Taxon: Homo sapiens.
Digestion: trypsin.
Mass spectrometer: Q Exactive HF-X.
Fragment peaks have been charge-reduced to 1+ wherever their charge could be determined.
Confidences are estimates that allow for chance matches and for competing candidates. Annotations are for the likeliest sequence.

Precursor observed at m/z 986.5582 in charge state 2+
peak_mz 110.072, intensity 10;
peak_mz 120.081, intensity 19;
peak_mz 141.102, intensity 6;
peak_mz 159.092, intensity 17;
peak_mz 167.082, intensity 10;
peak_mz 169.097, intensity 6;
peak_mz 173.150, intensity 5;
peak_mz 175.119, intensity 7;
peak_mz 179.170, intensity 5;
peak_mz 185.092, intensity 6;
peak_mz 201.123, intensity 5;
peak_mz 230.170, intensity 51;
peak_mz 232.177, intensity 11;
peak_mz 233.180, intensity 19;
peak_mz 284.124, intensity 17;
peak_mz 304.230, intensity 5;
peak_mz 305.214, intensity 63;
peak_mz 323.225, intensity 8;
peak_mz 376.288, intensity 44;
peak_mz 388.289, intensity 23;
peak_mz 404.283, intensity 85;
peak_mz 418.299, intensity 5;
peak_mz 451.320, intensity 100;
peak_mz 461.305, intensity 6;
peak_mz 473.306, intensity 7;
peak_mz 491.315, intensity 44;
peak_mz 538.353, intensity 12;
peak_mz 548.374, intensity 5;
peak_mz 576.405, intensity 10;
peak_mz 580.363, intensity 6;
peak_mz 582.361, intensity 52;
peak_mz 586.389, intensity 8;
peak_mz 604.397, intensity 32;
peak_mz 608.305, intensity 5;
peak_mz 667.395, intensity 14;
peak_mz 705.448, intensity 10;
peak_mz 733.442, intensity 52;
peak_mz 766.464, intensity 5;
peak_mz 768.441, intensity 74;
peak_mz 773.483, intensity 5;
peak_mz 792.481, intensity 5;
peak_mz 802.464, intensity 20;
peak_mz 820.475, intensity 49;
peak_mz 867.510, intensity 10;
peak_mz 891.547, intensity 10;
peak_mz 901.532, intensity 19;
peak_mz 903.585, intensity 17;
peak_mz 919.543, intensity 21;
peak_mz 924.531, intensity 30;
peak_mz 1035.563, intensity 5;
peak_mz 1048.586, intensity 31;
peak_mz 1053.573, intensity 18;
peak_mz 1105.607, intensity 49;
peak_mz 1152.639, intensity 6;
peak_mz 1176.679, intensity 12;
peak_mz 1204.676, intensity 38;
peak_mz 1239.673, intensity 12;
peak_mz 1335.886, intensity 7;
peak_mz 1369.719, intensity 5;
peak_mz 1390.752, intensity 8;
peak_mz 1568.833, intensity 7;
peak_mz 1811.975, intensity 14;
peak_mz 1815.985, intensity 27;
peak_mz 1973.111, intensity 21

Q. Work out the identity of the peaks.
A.
- y1, 451.320
- y2, 582.361
- y3, 768.441
- y4, 867.510
- y5, 924.531
- y6, 1053.573
- y7, 1152.639
- y8, 1239.673
- y11, 1568.833
- b1, 404.283
- b2, 491.315
- b3, 604.397
- b4, 733.442
- b5, 820.475
- b6, 919.543
- b7, 1048.586
- b8, 1105.607
- b9, 1204.676
- b10, 1390.752
- y6-H2O, 1035.563
- b2-H2O, 473.306
- b3-H2O, 586.389
- b5-H2O, 802.464
- b6-H2O, 901.532
- a1, 376.288
- a3, 576.405
- a4, 705.448
- a5, 792.481
- a6, 891.547
- a9, 1176.679
- int. SL, 201.123
- imm. W, 159.092
- intact tag, 305.214

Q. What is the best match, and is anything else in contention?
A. (tmtpro)-VSLESVEGVWMK(tmtpro) (prob. 0.99)

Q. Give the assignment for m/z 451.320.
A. The ion at m/z 451.320 is y1, corresponding to the last residue (K), charge 1+.

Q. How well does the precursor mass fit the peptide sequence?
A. The calculated m/z is 986.5571, so the error is +1.1 ppm.

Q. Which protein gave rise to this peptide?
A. Titin (TTN, Q8WZ42), residues 2379 to 2390.

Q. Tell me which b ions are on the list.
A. b1, b2, b3, b4, b5, b6, b7, b8, b9 and b10.